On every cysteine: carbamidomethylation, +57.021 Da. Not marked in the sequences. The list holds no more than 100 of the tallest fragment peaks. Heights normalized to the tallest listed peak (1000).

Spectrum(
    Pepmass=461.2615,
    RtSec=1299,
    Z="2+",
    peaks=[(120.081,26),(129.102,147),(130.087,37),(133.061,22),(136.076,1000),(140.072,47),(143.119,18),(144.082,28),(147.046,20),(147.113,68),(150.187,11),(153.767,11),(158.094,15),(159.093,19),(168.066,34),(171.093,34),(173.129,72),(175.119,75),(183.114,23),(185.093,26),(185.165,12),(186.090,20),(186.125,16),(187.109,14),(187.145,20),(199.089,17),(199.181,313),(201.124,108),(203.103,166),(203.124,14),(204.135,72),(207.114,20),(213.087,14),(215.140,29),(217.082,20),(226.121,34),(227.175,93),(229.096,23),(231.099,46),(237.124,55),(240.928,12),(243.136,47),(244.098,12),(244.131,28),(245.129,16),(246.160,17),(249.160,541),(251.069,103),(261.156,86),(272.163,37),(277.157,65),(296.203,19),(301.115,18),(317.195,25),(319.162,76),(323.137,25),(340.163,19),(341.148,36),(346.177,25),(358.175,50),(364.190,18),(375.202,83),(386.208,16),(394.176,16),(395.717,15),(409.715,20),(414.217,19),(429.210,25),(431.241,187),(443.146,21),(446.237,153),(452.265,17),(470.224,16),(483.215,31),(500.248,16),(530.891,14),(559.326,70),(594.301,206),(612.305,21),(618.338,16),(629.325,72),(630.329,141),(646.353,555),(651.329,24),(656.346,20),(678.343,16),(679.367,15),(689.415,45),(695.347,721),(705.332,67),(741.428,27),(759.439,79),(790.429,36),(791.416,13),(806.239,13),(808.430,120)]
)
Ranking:
1. LLTYNAAR [0.99]
Molecular formula: C41H68N12O12
Precursor error: +0.5 ppm
Matched intensity: 41%
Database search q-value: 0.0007
Protein's organism: Homo sapiens
Neutral mass: 920.508 Da
Residues whose order the peaks leave open: none
Annotated peaks: immonium Y (136.08), y1-NH3 (158.09), y1 (175.12), int LT-CO (187.15), a2 (199.18), int LT (215.14), b2 (227.18), y2 (246.16), y3 (317.20), y7-H2O 2+ (395.72), y4-NH3 (414.22), y4 (431.24), y5 (594.30), y6 (695.35), y7-H2O (790.43), y7-NH3 (791.42), y7 (808.43)

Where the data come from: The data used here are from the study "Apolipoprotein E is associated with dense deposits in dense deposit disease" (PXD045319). Sampled organism(s): Homo sapiens. Sample conditions: material: laser-microdissected glomeruli (FFPE kidney biopsy). Proteolysis: trypsin.